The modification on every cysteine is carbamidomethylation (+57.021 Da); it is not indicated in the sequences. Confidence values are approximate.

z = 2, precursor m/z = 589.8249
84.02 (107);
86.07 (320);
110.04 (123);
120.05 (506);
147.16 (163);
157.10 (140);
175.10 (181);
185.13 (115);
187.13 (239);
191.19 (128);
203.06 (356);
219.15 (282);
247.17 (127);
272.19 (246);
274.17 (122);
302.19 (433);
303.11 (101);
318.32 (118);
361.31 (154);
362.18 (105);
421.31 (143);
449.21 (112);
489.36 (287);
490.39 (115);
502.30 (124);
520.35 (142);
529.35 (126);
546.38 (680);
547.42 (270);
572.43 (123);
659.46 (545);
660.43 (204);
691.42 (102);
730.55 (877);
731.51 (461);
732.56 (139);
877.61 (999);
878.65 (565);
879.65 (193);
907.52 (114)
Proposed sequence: SDVFALGQTLK
Chance of being right: 99%
Not ruled out: none found
Formula: C53H87N13O17
Calculated mass: 1177.6343 Da
Source protein: Serine/threonine-protein kinase WNG1 (ROP35, A0A7J6K7Y0)
Location: 538-548
Taxon: Toxoplasma gondii
Precursor neutral mass: 1177.635 Da
Order taken from the database: S1-D2, T9-L10
Annotation:
ion	m/z
Imm-L/I	86.07
Imm-F	120.05
y1	147.16
a2	175.10
b2-H2O	185.13
b2	203.06
a3	274.17
b3	302.19
y3	361.31
a4	421.31
b4	449.21
y4	489.36
y4 iso1	490.39
b5-H2O	502.30
b5	520.35
y5-NH3	529.35
y5	546.38
y5 iso1	547.42
y6	659.46
y6 iso1	660.43
y7	730.55
y7 iso1	731.51
y8	877.61
y8 iso1	878.65

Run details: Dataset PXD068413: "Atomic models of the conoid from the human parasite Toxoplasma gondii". The biological source of the sample is Toxoplasma gondii. The proteins underwent trypsin digestion. Spectra were acquired on Orbitrap Eclipse. Expect fragment mass errors of up to 0.5 m/z.